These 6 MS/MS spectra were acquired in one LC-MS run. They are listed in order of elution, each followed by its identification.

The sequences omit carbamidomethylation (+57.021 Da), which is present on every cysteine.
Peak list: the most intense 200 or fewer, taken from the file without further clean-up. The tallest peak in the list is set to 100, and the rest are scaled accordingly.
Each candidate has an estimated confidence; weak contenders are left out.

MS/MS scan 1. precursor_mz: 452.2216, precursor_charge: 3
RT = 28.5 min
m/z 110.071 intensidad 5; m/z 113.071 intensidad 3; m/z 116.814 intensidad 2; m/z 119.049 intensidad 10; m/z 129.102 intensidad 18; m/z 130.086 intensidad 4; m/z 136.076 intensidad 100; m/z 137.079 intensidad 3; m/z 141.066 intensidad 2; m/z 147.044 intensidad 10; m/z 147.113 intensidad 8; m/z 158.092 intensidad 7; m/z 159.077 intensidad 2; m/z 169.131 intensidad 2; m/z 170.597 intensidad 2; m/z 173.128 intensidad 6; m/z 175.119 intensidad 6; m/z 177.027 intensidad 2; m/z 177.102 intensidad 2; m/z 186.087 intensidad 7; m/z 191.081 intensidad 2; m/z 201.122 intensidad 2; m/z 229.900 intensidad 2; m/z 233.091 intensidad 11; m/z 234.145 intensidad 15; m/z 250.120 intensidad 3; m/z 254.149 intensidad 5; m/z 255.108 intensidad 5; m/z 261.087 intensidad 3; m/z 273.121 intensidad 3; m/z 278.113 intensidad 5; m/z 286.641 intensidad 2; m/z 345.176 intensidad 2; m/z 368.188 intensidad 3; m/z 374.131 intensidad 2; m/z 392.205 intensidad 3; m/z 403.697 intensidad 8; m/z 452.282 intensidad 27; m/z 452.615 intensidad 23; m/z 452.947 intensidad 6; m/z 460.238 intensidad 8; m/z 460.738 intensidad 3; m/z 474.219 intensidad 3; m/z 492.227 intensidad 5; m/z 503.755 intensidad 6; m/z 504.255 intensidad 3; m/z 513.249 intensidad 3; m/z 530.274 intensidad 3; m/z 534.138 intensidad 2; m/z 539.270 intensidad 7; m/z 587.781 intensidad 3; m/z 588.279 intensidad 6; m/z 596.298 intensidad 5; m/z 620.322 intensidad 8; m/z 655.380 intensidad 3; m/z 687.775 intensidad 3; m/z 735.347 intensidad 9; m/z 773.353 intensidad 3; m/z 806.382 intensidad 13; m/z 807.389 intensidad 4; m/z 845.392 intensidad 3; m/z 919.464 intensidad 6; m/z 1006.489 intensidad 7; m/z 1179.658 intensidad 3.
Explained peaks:
* 129.102 = y1-H2O
* 130.086 = y1-NH3
* 136.076 = imm(Y)
* 137.079 = imm(Y) isotope
* 141.066 = internal AS-H2O
* 147.113 = y1
* 158.092 = internal NA-CO
* 159.077 = internal AS
* 173.128 = internal SL-CO
* 186.087 = internal NA
* 201.122 = internal SL
* 234.145 = y2
* 250.120 = a2
* 261.087 = b2-NH3
* 278.113 = b2
* 345.176 = y3-H2O
* 403.697 = y7++
* 460.238 = y8++
* 460.738 = y8++ isotope
* 474.219 = y4-H2O
* 492.227 = y4
* 503.755 = y9++
* 504.255 = y9++ isotope
* 530.274 = y10-H2O++
* 539.270 = y10++
* 587.781 = y11-NH3++
* 596.298 = y11++
* 620.322 = y5
* 735.347 = y6
* 806.382 = y7
* 807.389 = y7 isotope
* 919.464 = y8
* 1006.489 = y9
Putative peptide: YNASLADKEESK
Conf.: 99%

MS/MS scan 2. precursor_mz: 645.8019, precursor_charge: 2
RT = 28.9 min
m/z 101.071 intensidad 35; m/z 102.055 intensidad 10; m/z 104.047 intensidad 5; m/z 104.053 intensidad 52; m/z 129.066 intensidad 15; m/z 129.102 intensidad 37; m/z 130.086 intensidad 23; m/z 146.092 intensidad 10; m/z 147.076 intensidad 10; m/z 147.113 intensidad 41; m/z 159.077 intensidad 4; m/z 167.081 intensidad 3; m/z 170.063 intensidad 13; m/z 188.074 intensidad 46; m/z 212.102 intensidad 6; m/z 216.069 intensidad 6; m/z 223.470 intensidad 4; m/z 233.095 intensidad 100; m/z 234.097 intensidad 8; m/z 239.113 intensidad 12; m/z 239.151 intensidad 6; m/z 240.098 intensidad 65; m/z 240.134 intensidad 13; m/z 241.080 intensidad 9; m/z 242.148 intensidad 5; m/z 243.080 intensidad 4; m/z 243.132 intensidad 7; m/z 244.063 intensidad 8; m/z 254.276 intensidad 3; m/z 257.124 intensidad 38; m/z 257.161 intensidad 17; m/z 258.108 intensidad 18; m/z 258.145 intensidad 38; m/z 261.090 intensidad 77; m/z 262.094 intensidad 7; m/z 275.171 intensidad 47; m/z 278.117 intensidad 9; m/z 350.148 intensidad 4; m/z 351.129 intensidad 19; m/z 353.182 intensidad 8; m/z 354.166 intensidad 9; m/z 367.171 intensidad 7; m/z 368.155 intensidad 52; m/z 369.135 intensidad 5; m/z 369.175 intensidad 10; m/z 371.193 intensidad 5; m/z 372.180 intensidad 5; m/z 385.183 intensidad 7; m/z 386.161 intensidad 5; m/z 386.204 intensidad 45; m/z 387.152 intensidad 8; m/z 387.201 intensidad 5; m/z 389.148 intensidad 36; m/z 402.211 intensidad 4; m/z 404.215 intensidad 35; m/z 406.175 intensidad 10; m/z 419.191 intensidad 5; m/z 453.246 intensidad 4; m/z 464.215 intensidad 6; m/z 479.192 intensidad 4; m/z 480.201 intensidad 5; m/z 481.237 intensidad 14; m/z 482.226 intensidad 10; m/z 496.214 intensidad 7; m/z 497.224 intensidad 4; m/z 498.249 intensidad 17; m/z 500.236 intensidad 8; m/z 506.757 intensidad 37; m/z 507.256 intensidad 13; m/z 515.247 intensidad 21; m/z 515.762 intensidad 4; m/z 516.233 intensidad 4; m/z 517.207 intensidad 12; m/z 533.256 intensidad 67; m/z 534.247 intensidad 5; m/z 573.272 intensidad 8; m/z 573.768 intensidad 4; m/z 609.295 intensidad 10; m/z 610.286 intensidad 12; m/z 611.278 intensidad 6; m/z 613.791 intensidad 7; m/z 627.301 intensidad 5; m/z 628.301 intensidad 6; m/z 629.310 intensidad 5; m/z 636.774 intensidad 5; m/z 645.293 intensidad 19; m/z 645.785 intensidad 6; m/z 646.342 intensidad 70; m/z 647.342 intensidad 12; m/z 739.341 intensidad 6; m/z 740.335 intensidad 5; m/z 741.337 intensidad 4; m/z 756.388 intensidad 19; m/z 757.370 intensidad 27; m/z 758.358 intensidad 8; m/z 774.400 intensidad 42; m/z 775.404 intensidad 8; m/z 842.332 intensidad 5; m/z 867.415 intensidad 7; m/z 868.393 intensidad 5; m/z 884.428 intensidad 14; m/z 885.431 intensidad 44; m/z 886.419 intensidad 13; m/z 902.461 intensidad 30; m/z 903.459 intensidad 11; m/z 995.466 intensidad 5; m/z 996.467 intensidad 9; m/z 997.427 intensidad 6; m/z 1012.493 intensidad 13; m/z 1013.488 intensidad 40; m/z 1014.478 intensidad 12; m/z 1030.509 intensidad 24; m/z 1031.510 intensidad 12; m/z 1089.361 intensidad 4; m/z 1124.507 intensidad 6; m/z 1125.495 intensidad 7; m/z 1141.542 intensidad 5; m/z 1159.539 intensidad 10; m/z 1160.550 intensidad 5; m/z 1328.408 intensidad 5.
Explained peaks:
* 101.071 = imm(Q)
* 102.055 = imm(E)
* 104.053 = imm(M)
* 129.102 = y1-H2O
* 130.086 = y1-NH3
* 147.113 = y1
* 233.095 = a2
* 234.097 = a2 isotope
* 240.098 = internal EQ-H2O
* 242.148 = internal QL
* 243.080 = b2-H2O
* 243.132 = internal LE
* 257.124 = internal QQ
* 257.161 = y2-H2O
* 258.108 = internal EQ
* 258.145 = y2-NH3
* 261.090 = b2
* 262.094 = b2 isotope
* 275.171 = y2
* 353.182 = internal QLE-H2O
* 371.193 = internal QLE
* 385.183 = internal QQQ
* 386.204 = y3-H2O
* 387.152 = internal EEQ
* 389.148 = b3
* 404.215 = y3
* 500.236 = internal QLEE
* 506.757 = y8-H2O++
* 507.256 = y8-H2O++ isotope
* 515.247 = y4-H2O
* 515.762 = y8++
* 516.233 = y4-NH3
* 517.207 = b4
* 533.256 = y4
* 740.335 = b6-H2O
* 741.337 = b6-H2O isotope
* 756.388 = y6-H2O
* 757.370 = y6-NH3
* 758.358 = b6
* 774.400 = y6
* 775.404 = y6 isotope
* 885.431 = y7-NH3
* 902.461 = y7
* 903.459 = y7 isotope
* 1012.493 = y8-H2O
* 1013.488 = y8-NH3
* 1030.509 = y8
* 1031.510 = y8 isotope
* 1141.542 = y9-H2O
Putative peptide: MEQQQLEEQK
Conf.: 99%

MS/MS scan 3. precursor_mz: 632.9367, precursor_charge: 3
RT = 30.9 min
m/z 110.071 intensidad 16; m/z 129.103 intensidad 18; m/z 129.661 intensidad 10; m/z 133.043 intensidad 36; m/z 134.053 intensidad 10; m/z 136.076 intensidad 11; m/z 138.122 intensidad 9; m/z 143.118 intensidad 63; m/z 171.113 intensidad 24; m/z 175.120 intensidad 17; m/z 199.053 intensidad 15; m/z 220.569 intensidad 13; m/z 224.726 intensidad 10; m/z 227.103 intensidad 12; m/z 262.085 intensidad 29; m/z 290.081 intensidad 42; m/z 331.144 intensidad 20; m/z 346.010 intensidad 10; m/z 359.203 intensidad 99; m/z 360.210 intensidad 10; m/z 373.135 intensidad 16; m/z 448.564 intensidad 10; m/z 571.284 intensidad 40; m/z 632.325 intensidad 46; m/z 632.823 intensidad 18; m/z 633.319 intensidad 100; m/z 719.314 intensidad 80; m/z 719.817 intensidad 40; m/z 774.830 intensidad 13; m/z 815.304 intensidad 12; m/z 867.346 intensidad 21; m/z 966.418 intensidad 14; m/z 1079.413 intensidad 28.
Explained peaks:
* 110.071 = imm(H)
* 133.043 = imm(C(cam))
* 143.118 = a2
* 171.113 = b2
* 175.120 = y1
* 227.103 = internal EP
* 262.085 = internal CE-CO
* 290.081 = internal CE
* 331.144 = b3
* 359.203 = y3
* 360.210 = y3 isotope
* 571.284 = y5
* 719.314 = y13++
* 719.817 = y13++ isotope
* 774.830 = y14-H2O++
* 966.418 = y8
Putative peptide: AVCEPESSAEHEPDPSR
Conf.: 90%

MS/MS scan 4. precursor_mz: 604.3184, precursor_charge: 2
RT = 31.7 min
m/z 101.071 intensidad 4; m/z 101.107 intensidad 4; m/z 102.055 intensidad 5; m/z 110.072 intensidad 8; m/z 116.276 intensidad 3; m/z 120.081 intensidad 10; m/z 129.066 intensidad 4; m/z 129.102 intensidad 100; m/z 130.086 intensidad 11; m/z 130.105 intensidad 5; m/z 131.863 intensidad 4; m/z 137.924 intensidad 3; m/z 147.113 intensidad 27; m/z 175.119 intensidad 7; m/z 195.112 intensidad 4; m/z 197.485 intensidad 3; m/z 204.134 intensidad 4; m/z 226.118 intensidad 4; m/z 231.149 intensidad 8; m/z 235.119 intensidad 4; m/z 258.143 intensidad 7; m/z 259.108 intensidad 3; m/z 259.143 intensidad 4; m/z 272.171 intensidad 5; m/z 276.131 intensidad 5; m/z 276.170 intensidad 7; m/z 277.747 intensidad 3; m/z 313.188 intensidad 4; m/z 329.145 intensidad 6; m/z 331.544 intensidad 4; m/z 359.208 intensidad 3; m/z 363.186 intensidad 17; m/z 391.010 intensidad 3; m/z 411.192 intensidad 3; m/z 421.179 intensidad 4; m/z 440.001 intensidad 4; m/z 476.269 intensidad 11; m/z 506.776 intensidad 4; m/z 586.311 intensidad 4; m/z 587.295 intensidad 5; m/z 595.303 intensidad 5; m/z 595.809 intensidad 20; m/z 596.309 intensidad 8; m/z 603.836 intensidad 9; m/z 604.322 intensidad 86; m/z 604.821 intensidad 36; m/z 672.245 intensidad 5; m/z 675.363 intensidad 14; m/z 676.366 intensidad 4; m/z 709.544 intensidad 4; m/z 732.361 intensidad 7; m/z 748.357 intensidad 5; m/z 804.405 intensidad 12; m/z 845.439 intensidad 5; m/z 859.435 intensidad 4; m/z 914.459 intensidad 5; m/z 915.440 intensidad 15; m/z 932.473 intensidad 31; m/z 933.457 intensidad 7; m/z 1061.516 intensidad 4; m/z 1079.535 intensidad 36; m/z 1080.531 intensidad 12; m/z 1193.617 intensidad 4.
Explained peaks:
* 101.071 = imm(Q)
* 101.107 = a1
* 102.055 = imm(E)
* 120.081 = imm(F)
* 129.102 = y1-H2O
* 130.086 = y1-NH3
* 130.105 = y1-H2O isotope
* 147.113 = y1
* 258.143 = y2-H2O
* 276.131 = internal FQ
* 276.170 = b2
* 329.145 = internal QEA
* 363.186 = y3
* 476.269 = y4
* 586.311 = y5-H2O
* 587.295 = y5-NH3
* 595.303 = precursor-H2O++
* 595.809 = precursor-NH3++
* 596.309 = precursor-NH3++ isotope
* 675.363 = y6
* 676.366 = y6 isotope
* 732.361 = b6
* 804.405 = y7
* 845.439 = b7
* 914.459 = b8-H2O
* 915.440 = b8-NH3
* 932.473 = b8
* 1061.516 = b9
* 1079.535 = y9
* 1080.531 = y9 isotope
Putative peptide: KFQEAQLSEK
Conf.: 99%

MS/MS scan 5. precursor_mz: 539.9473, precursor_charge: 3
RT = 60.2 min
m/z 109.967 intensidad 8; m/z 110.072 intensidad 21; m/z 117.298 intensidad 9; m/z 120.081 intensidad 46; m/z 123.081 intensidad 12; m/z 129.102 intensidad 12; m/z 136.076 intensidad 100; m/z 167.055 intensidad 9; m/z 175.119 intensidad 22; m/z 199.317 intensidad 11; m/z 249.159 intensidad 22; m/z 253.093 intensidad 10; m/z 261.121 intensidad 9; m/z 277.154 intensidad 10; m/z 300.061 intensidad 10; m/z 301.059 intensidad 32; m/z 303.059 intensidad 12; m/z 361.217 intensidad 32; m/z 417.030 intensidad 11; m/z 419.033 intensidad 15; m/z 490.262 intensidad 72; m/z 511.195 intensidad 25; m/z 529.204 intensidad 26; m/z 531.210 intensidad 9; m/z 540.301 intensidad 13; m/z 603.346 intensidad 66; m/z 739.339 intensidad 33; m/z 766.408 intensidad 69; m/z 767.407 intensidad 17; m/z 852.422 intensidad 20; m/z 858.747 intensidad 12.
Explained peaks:
* 110.072 = imm(H)
* 120.081 = imm(F)
* 136.076 = imm(Y)
* 175.119 = y1
* 249.159 = internal IY-CO
* 253.093 = internal HD
* 277.154 = internal IY
* 361.217 = y3
* 490.262 = y4
* 511.195 = b4-H2O
* 529.204 = b4
* 603.346 = y5
* 739.339 = b6
* 766.408 = y6
* 767.407 = y6 isotope
* 852.422 = b7
Putative peptide: EFHDPLIYIESVR
Conf.: 99%

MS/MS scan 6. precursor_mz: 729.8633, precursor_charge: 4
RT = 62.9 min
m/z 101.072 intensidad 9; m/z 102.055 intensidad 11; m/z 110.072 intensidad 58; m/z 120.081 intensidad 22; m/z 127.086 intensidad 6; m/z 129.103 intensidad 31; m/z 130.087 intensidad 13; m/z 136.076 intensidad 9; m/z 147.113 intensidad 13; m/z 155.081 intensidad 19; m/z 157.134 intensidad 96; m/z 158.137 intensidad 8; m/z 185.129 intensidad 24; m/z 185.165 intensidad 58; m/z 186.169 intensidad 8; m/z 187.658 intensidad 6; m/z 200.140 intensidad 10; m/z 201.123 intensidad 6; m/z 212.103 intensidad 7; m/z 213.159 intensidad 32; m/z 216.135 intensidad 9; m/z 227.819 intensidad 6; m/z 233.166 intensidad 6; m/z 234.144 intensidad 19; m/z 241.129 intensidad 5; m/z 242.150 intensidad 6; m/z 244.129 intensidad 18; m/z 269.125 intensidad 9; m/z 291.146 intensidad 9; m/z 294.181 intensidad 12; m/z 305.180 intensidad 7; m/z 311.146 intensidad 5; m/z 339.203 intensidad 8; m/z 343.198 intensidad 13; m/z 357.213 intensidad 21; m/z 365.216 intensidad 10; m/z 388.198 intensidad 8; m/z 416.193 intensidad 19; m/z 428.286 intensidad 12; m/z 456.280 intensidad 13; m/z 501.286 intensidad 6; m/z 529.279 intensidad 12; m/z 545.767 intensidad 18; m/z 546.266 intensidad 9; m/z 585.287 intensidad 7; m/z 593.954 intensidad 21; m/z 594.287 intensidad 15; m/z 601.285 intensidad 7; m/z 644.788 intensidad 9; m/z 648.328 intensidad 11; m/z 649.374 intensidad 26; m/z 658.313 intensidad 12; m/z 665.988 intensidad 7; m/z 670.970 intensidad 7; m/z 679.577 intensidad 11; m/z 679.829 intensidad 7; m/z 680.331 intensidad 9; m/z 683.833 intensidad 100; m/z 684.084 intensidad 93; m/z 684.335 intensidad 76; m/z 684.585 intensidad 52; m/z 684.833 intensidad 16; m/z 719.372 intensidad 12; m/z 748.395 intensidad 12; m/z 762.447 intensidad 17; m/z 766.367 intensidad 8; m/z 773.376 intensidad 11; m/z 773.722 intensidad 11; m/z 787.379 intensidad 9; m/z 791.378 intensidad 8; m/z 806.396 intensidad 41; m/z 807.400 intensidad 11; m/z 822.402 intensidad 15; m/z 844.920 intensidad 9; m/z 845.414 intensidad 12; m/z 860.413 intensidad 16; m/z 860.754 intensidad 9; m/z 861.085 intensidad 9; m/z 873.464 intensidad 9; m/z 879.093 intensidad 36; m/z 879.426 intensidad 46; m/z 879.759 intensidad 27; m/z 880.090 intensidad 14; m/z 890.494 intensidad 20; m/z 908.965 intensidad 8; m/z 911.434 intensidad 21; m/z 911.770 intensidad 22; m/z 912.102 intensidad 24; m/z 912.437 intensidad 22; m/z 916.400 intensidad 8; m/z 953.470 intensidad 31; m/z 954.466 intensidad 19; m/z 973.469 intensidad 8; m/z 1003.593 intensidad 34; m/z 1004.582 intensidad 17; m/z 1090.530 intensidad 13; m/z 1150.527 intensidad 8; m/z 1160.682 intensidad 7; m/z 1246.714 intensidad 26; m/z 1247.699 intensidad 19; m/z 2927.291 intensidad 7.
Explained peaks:
* 101.072 = imm(Q)
* 102.055 = imm(E)
* 110.072 = imm(H)
* 120.081 = imm(F)
* 129.103 = y1-H2O
* 130.087 = y1-NH3
* 147.113 = y1
* 157.134 = a2
* 158.137 = a2 isotope
* 185.129 = b2
* 212.103 = internal PGG
* 216.135 = y2-H2O
* 234.144 = y2
* 269.125 = internal PGGG
* 305.180 = y3
* 339.203 = b4
* 416.193 = internal PGGGF
* 529.279 = y5-H2O
* 545.767 = y10++
* 546.266 = y10++ isotope
* 601.285 = y11-NH3++
* 648.328 = y6
* 683.833 = y25++++
* 684.084 = y25++++ isotope
* 684.335 = y25++++ 2nd isotope
* 684.585 = y25++++ 3rd isotope
* 719.372 = y7
* 806.396 = y8
* 807.400 = y8 isotope
* 844.920 = y15++
* 845.414 = y15++ isotope
* 879.093 = y24+++
* 879.426 = y24+++ isotope
* 879.759 = y24+++ 2nd isotope
* 880.090 = y24+++ 3rd isotope
* 908.965 = y16++
* 911.434 = y25+++
* 911.770 = y25+++ isotope
* 912.102 = y25+++ 2nd isotope
* 912.437 = y25+++ 3rd isotope
* 953.470 = y9
* 954.466 = y9 isotope
* 1090.530 = y10
Putative peptide: ALPGGGFIEEEKDELLQHFSATNQASK
Conf.: 99%

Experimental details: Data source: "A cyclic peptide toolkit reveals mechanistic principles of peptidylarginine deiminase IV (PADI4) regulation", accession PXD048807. Taxonomy: Mus musculus. Sample conditions: strain: E14 mouse embryonic stem cells; material: cell lysate; genotype: stable expression of human PADI4; extract: cyclic peptide pull-down. Proteins were digested with trypsin. The peptide ions were fragmented by HCD; the mass spectrometer was Q Exactive.